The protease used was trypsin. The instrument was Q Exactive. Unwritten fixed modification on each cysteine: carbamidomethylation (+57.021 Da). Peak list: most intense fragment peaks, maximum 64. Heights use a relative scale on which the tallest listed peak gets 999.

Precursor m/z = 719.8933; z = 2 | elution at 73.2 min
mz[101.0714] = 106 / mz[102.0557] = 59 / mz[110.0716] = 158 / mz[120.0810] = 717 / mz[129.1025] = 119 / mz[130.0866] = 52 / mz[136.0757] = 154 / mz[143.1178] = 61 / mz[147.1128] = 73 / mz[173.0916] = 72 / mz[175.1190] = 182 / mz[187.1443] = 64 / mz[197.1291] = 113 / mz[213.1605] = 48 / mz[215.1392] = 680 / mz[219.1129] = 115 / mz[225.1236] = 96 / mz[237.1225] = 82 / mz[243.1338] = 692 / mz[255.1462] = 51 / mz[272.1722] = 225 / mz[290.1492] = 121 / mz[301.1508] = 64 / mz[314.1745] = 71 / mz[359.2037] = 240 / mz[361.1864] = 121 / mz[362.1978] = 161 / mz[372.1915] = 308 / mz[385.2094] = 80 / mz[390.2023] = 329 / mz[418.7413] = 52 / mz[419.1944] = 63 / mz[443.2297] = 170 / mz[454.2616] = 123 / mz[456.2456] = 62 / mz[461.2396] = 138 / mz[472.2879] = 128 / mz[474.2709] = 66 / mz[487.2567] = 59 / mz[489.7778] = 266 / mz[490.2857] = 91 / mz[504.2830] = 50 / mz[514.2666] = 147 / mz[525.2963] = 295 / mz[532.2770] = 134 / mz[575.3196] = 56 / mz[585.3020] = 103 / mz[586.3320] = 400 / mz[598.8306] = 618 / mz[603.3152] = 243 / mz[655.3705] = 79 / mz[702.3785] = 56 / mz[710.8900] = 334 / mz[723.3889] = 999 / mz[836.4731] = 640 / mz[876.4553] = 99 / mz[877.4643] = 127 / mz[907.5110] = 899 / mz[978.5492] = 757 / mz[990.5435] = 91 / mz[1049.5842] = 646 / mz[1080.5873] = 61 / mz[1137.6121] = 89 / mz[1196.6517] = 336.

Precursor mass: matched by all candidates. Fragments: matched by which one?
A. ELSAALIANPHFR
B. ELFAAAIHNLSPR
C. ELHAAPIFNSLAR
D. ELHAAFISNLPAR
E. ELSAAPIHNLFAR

The answer is B, ELFAAAIHNLSPR. b and y ions that find a matching peak: 5 for A, 24 for B, 5 for C, 5 for D and 5 for E.

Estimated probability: 99%
Annotation:
  175.1190 y1
  272.1722 y2
  359.2037 y3
  472.2879 y4
  586.3320 y5
  723.3889 y6
  362.1978 y6²⁺
  836.4731 y7
  418.7413 y7²⁺
  907.5110 y8
  454.2616 y8²⁺
  978.5492 y9
  489.7778 y9²⁺
  1049.5842 y10
  525.2963 y10²⁺
  1196.6517 y11
  598.8306 y11²⁺
  655.3705 y12²⁺
  243.1338 b2
  390.2023 b3
  461.2396 b4
  532.2770 b5
  603.3152 b6
  1080.5873 b10
  255.1462 y2-NH3
  225.1236 b2-H2O
  372.1915 b3-H2O
  443.2297 b4-H2O
  514.2666 b5-H2O
  585.3020 b6-H2O
  102.0557 a1
  215.1392 a2
  504.2830 a5
  575.3196 a6
  710.8900 precursor-H2O²⁺
  219.1129 int. FA
  290.1492 int. FAA
  361.1864 int. FAAA
  110.0716 immonium H
  120.0810 immonium F